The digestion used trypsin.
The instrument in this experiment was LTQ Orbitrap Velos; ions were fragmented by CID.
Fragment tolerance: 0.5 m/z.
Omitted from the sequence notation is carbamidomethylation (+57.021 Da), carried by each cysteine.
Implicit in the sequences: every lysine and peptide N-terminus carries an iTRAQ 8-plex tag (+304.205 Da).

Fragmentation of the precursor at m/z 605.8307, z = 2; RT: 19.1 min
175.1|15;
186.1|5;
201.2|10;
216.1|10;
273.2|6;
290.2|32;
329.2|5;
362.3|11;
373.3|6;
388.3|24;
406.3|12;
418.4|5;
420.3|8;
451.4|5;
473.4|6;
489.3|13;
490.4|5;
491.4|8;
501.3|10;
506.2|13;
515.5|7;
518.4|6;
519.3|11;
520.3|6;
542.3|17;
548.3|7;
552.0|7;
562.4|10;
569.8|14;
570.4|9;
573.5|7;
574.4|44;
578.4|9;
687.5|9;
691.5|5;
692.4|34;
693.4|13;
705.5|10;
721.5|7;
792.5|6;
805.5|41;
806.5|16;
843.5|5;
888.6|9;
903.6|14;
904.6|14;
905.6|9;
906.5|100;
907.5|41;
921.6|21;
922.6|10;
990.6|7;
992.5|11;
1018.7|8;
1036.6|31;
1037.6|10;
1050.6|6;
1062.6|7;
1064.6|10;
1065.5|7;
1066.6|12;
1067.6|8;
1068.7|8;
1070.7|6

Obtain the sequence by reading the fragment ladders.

Precursor (2+) at m/z 605.8307: neutral mass 1209.647 Da.

y series, C-terminal residue first, counted from water plus a proton (19.018):
y1 175.1: +156.1 = R
y2 290.2: +115.1 = D
y4 506.2: +216.0 = a gap that could be D + T, or E + S
y 692.4: +186.2 = a gap that could be W, or A + D, or E + G, or S + V
y 805.5: +113.1 = L/I
Taking the last y ion from MH+ leaves 405.2 = T with the terminal +304.21

b ions in order from the N-terminus, measured from a proton (1.007):
b1 406.3: +405.3 = T with the terminal +304.21
b2 519.3: +113.0 = L/I
b 705.5: +186.2 = a gap that could be W, or A + D, or E + G, or S + V
b 792.5: +87.0 = S
b 921.6: +129.1 = E
b 1036.6: +115.0 = D
What remains between the final b ion and the whole peptide (MH+, less water)? 156.0 = R

From these steps alone: TL(186.2 Da)SEDR. Any L could be I.

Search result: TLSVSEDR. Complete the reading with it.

- SV: calculated 186.100, observed 186.2
The peptide's calculated mass is 1209.651 Da.

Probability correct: 99%
Identified fragments:
175.1,y1
290.2,y2
506.2,y4
692.4,y6
805.5,y7
406.3,b1
519.3,b2
705.5,b4
792.5,b5
921.6,b6
1036.6,b7
273.2,y2-NH3
501.3,b2-H2O
687.5,b4-H2O
903.6,b6-H2O
1018.7,b7-H2O
491.4,a2
578.4,a3
693.4,y6 13C
806.5,y7 13C
922.6,b6 13C
1037.6,b7 13C